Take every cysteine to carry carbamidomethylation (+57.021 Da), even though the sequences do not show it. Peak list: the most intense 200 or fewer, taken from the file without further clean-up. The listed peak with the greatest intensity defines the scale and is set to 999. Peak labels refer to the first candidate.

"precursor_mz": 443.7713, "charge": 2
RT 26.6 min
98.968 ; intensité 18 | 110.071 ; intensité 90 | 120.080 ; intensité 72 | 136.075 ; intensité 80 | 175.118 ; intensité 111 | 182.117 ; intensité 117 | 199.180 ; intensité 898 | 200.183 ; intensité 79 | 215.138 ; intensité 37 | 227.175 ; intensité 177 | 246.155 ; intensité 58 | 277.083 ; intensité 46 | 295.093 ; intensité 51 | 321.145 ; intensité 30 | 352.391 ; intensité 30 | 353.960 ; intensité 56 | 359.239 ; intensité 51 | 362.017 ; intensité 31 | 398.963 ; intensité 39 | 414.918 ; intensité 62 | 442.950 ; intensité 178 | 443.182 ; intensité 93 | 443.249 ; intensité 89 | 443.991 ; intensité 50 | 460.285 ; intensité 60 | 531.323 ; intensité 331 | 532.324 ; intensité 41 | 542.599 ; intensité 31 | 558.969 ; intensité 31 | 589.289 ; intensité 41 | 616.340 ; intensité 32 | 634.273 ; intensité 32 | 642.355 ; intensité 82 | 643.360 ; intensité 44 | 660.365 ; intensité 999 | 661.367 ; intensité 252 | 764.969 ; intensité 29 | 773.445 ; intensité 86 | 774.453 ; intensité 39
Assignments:
175.118 y1+
246.155 y2+
359.239 y3+
460.285 y4+
531.323 y5+
660.365 y6+
773.445 y7+
227.175 b2+
642.355 y6-H2O+
199.180 a2+
215.138 int(TL)
200.183 a2+ isotope
532.324 y5+ isotope
643.360 y6-H2O+ isotope
661.367 y6+ isotope
774.453 y7+ isotope
Candidates: {"LIEATLAR": "very strong, 99%"}
Calculated monoisotopic mass: 885.5284 Da
Bond coverage: 7 of 7
Protein's organism: Mycolicibacterium smegmatis
Observed mass: 885.528 Da

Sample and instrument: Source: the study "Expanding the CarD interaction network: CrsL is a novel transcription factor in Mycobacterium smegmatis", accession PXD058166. organism=Mycolicibacterium smegmatis. The sample: material: cells; genotype: CarD-FLAG; treatment: anhydrotetracycline induction; dose: 1 ng/mL anhydrotetracycline; time: stationary phase (24 h); medium: Middlebrook 7H9 with 0.2% glycerol and 0.05% Tween 80; extract: anti-FLAG immunoprecipitation eluate. The enzyme used for digestion was trypsin. Spectra were recorded on Orbitrap Fusion Lumos using HCD fragmentation.